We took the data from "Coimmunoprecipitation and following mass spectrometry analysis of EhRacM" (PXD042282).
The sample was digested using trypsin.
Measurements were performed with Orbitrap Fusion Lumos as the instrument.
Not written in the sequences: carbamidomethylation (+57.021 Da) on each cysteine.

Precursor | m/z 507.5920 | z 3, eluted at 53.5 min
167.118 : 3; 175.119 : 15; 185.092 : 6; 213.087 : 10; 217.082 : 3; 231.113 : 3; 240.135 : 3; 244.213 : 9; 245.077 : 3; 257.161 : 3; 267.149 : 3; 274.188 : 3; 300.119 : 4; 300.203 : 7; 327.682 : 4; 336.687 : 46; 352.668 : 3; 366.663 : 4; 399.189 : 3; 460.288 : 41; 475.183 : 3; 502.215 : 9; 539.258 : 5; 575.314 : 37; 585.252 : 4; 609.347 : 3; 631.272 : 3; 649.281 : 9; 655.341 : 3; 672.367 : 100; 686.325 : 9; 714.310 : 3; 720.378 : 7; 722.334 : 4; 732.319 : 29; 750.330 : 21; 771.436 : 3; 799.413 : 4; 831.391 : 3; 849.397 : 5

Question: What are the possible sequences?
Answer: KEDEFTVPDSVVR (99%)

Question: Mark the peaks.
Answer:
y_1+ 175.119
internal PD-CO 185.092
internal PD 213.087
internal ED-CO 217.082
b_2-H2O+ 240.135
internal ED 245.077
y_2-NH3+ 257.161
y_2+ 274.188
internal PDS 300.119
y_6-H2O++ 327.682
y_6++ 336.687
b_6-H2O++ 366.663
internal VPDS 399.189
y_4+ 460.288
b_4+ 502.215
y_5+ 575.314
b_5-H2O+ 631.272
b_5+ 649.281
y_6-NH3+ 655.341
y_6+ 672.367
a_6+ 722.334
b_6-H2O+ 732.319
b_6+ 750.330
y_7+ 771.436
b_7-H2O+ 831.391
b_7+ 849.397

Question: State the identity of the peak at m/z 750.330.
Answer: m/z 750.330 corresponds to b_6+, i.e. the first 6 residues (KEDEFT), charge 1+.

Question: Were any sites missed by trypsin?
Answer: Number missed: 1, directly after K1.

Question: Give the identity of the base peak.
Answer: m/z 672.367 is due to y_6+, that is, the last 6 residues (PDSVVR), charge 1+.

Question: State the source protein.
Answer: Sulfotransferase (EHI_140740, C4M3P6), residues 413 to 425.